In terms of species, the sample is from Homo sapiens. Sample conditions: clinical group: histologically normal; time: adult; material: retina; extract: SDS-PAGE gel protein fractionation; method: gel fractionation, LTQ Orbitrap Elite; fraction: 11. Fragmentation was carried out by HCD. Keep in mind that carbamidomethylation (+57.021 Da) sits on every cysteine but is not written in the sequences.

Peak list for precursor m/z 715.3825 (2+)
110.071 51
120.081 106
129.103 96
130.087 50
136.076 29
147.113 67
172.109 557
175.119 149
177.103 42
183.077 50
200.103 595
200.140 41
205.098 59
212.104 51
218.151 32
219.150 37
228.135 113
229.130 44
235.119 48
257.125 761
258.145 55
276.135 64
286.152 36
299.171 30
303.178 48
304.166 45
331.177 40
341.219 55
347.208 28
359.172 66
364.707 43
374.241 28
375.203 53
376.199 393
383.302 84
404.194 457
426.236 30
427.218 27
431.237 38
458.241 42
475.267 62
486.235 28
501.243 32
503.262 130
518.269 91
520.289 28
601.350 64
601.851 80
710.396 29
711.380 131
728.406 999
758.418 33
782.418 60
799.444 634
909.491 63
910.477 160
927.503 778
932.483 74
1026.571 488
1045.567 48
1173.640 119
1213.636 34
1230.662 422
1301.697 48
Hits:
  GAAGFVQAPLSQQR (near certain)
Molecular formula: C62H100N20O19
Theoretical neutral mass: 1428.7474 Da
Precursor mass error: +2.2 ppm
Intensity explained: 86%
From protein: Basigin (BSG, P35613)
Residues: 21-34
Protein's organism: Homo sapiens
Measured neutral mass: 1428.750 Da
Order not shown by the fragments: G1-A2, P9-L10
Ion assignments:
110.071 51 unassigned
120.081 106 immonium F
129.103 96 unassigned
130.087 50 unassigned
136.076 29 unassigned
147.113 67 unassigned
172.109 557 a3
175.119 149 y1
177.103 42 internal GF-CO
183.077 50 unassigned
200.103 595 b3
200.140 41 internal VQ-CO
205.098 59 internal GF
212.104 51 unassigned
218.151 32 unassigned
219.150 37 unassigned
228.135 113 internal VQ
229.130 44 a4
235.119 48 unassigned
257.125 761 b4
258.145 55 unassigned
276.135 64 internal AGF
286.152 36 y2-NH3
299.171 30 internal VQA
303.178 48 y2
304.166 45 internal GFV
331.177 40 unassigned
341.219 55 unassigned
347.208 28 unassigned
359.172 66 unassigned
364.707 43 unassigned
374.241 28 unassigned
375.203 53 internal FVQ
376.199 393 a5
383.302 84 unassigned
404.194 457 b5
426.236 30 internal PLSQ
427.218 27 unassigned
431.237 38 y3
458.241 42 unassigned
475.267 62 a6
486.235 28 unassigned
501.243 32 y4-NH3
503.262 130 b6
518.269 91 y4
520.289 28 unassigned
601.350 64 unassigned
601.851 80 unassigned
710.396 29 y6-H2O
711.380 131 y6-NH3
728.406 999 y6
758.418 33 unassigned
782.418 60 y7-NH3
799.444 634 y7
909.491 63 y8-H2O
910.477 160 y8-NH3
927.503 778 y8
932.483 74 unassigned
1026.571 488 y9
1045.567 48 unassigned
1173.640 119 y10
1213.636 34 y11-NH3
1230.662 422 y11
1301.697 48 y12